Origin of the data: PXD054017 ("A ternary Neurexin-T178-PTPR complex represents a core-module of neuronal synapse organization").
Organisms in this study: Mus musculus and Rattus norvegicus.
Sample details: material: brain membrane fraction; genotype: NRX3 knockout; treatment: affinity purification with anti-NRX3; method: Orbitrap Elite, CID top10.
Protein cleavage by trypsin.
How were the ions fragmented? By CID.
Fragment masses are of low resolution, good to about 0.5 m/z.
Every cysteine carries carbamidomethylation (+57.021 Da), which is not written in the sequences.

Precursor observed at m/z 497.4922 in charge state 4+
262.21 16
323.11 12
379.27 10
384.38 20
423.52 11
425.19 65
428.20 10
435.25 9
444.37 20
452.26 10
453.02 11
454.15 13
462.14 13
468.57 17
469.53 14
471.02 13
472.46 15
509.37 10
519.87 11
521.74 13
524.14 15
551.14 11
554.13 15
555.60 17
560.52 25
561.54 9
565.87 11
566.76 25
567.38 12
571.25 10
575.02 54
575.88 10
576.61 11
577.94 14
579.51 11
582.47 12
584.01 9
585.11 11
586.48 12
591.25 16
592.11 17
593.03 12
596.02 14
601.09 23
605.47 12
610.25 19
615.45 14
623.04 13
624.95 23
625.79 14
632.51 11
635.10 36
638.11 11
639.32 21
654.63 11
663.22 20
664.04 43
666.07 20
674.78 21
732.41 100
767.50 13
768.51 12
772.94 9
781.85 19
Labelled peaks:
732.41: b12++
425.19: y3
566.76: b9++
639.32: y5
674.78: b11++
781.85: b13++
262.21: y2
524.14: y4
509.37: b8++
Sequence: RELDRFSLDSEDVYSR (99%)
Modified residues: none | Molecular formula: C84H131N25O31 | Share of listed intensity explained: 26% | Precursor neutral mass: 1985.940 Da | Order taken from the database: R1-L8, S10-E11, S15-R16